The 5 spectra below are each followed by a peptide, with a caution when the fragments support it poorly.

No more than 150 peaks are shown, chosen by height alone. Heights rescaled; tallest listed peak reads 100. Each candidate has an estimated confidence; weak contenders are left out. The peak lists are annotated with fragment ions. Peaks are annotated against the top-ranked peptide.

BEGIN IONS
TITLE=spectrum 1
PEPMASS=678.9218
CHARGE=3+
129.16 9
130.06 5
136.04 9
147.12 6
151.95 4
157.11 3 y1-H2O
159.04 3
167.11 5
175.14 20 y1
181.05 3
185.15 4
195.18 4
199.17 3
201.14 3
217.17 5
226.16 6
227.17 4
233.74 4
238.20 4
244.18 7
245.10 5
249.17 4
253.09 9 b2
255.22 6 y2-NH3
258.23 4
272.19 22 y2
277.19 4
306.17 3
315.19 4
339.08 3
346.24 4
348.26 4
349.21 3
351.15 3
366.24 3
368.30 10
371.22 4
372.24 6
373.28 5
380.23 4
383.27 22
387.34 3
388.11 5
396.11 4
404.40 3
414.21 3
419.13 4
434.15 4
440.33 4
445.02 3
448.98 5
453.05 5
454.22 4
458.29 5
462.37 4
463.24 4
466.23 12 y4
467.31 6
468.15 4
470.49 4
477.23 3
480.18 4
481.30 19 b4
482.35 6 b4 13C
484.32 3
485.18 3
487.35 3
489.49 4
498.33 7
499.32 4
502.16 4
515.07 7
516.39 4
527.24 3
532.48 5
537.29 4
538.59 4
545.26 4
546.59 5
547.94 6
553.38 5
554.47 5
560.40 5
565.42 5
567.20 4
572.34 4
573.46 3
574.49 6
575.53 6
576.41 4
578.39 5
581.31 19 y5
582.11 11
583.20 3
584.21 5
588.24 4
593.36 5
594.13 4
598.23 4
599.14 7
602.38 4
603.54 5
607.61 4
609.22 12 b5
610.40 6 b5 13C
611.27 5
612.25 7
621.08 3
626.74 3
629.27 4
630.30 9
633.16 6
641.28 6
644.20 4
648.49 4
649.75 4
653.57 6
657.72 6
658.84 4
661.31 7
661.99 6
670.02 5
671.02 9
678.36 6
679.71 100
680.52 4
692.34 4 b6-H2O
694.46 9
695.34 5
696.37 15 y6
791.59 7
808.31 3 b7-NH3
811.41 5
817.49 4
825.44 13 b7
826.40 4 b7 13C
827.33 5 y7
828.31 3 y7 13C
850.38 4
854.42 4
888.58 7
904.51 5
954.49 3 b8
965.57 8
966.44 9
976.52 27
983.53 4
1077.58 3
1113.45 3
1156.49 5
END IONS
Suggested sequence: HDDLQTDESS[Phospho]MDDGHPR
Conf.: favoured, 65%
Next best: HDDLQTDES[Phospho]SMDDGHPR, outside chance, 30%
Protein's organism: Mus musculus | Precursor neutral mass: 2033.744 Da

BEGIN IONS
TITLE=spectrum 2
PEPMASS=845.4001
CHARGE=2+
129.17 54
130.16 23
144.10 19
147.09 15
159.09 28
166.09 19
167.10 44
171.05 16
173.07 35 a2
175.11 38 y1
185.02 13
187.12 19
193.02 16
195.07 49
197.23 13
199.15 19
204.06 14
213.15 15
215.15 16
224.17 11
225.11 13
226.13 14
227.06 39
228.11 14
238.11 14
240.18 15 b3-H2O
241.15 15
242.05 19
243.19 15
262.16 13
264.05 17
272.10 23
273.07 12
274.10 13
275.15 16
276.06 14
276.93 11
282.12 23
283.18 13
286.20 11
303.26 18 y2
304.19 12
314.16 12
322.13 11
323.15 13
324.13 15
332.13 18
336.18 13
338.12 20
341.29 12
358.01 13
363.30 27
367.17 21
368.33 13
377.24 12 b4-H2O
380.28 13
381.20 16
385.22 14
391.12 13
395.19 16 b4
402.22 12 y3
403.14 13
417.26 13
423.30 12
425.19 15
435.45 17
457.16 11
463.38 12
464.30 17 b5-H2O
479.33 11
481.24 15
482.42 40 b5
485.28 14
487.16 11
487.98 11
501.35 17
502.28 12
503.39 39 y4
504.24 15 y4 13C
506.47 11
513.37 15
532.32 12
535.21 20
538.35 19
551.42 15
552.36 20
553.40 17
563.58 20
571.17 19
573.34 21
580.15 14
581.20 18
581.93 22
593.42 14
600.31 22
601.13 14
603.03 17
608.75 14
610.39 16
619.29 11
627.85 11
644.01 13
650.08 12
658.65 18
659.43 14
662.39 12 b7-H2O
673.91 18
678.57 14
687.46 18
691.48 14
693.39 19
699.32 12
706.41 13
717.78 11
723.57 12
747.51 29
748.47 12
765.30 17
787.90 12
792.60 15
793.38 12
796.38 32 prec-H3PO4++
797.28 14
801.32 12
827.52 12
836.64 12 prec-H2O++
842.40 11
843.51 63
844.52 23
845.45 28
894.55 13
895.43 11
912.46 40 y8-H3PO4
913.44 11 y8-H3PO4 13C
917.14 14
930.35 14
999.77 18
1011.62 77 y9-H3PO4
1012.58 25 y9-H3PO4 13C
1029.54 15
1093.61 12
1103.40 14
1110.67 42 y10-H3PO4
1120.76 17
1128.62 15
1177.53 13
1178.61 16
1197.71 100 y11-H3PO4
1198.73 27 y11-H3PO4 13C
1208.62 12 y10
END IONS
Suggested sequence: TVGHSVVS[Phospho]PQDTVQR
Conf.: probable, 85%
Next best: TVGHSVVSPQDT[Phospho]VQR, outside chance, 5%
Modified residues: phosphorylation on S8 | Elemental formula: C67H113N22O27P | Mass error: -1.6 ppm | Protein's organism: Mus musculus | Precursor neutral mass: 1688.786 Da | Residues whose order the peaks leave open: T1-H4, V6-D11

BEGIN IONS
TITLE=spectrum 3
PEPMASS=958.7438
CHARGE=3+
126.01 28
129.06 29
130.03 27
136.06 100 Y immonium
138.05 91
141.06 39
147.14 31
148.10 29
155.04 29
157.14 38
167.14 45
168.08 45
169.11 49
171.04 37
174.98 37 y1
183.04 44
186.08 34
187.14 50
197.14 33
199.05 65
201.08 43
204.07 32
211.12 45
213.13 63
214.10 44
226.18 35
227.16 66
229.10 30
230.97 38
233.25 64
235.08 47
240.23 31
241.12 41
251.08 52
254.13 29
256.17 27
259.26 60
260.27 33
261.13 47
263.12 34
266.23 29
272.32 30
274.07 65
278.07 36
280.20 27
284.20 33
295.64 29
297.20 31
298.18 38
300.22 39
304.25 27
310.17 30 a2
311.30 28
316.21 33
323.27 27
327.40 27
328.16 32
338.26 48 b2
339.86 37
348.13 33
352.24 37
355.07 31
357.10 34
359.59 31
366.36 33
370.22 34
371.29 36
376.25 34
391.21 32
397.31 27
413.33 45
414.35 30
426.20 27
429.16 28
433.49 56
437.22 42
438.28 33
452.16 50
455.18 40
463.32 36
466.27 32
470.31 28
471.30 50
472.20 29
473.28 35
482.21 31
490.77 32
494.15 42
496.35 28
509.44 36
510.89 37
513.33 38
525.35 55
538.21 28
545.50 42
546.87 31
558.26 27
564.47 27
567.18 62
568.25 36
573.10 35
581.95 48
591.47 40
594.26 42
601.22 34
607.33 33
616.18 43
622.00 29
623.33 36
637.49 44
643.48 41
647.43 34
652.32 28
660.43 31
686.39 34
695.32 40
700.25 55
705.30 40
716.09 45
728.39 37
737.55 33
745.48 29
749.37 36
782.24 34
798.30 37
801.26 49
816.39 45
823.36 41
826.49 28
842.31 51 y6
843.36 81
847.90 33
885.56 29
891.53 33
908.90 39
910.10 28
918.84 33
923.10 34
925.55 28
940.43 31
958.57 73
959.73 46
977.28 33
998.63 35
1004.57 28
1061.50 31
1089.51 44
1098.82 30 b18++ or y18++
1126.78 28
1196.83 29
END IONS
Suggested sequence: [Acetyl]-S[Phospho]KDIIT[Phospho]ETGVELRGICDYS[Phospho]LSHR
Conf.: outside chance, 20%
Next best: [Acetyl]-S[Phospho]KDIIT[Phospho]ETGVELRGICDYSLS[Phospho]HR, outside chance, 15%; [Acetyl]-S[Phospho]KDIIT[Phospho]ETGVELRGICDY[Phospho]SLSHR, outside chance, 10%; [Acetyl]-S[Phospho]KDIITET[Phospho]GVELRGICDYS[Phospho]LSHR, outside chance, 10%
Precursor neutral mass: 2873.210 Da

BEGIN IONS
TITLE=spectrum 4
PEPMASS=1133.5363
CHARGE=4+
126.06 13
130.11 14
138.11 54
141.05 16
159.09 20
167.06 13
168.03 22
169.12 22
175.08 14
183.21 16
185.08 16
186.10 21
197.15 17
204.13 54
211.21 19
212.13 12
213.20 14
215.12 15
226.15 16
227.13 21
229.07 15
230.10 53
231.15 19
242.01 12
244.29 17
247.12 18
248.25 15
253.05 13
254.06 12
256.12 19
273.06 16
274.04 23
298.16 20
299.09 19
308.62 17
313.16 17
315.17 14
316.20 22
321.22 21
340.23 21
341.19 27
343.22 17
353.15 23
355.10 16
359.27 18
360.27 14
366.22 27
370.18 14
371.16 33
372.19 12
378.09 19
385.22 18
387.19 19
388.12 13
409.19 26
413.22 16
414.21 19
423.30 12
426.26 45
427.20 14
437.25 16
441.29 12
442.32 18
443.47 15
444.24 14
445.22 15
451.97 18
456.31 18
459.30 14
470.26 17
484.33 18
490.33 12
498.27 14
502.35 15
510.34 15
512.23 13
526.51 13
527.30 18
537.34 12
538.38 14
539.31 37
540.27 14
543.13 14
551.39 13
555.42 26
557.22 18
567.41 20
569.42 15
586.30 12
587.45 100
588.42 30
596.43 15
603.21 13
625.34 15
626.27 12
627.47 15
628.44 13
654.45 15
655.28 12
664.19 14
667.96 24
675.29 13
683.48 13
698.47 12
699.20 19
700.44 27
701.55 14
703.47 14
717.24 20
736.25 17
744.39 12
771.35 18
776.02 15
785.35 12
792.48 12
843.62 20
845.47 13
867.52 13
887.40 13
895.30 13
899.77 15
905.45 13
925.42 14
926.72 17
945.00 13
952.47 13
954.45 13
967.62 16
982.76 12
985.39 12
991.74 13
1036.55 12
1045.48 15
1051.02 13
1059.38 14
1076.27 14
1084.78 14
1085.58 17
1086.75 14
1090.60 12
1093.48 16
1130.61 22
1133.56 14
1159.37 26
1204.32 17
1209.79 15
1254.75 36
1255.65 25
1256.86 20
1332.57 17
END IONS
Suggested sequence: no confident match
Precursor neutral mass: 4530.116 Da

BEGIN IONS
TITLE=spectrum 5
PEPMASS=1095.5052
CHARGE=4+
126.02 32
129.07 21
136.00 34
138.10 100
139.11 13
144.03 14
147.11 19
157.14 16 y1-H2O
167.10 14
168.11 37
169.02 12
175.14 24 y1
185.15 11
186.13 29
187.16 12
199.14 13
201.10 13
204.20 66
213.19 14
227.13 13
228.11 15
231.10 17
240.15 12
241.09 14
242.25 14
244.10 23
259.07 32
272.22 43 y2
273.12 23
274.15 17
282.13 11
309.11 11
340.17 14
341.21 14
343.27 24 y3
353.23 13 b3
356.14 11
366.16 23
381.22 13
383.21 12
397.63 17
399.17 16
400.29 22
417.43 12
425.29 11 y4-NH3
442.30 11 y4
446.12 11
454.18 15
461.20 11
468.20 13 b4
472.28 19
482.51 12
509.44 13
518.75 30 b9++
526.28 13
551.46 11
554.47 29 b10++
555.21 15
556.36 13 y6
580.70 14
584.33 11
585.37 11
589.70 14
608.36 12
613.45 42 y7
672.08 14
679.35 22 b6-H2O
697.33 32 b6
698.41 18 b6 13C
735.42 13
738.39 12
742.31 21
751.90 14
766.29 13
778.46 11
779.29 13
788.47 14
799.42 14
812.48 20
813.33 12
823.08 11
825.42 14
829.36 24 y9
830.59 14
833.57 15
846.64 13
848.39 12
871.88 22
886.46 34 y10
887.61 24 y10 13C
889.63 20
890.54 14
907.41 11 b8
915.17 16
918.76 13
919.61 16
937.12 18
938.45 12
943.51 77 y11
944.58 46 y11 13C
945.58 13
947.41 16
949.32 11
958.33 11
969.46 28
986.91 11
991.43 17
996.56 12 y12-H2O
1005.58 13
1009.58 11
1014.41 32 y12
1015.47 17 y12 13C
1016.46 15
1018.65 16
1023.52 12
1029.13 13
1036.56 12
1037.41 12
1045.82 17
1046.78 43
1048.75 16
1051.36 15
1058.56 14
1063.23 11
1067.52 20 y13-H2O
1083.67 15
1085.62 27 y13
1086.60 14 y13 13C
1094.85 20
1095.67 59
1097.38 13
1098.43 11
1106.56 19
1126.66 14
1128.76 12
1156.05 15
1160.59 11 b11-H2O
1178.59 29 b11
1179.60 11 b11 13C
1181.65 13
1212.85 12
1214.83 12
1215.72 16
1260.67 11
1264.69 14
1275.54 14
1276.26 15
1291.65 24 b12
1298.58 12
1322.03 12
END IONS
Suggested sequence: HSQDTQPLEAALGSGGVT[Phospho]PERPPSATIEEEEAAGGSEGGGVAPR
Conf.: uncertain, 45%
Next best: HSQDTQPLEAALGS[Phospho]GGVTPERPPSATIEEEEAAGGSEGGGVAPR, uncertain, 45%
Protein's organism: Mus musculus | Precursor neutral mass: 4377.992 Da

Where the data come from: The material is from Mus musculus. The mass spectrometer used for acquisition was Orbitrap Fusion Lumos. Expect fragment mass errors of up to 0.5 m/z.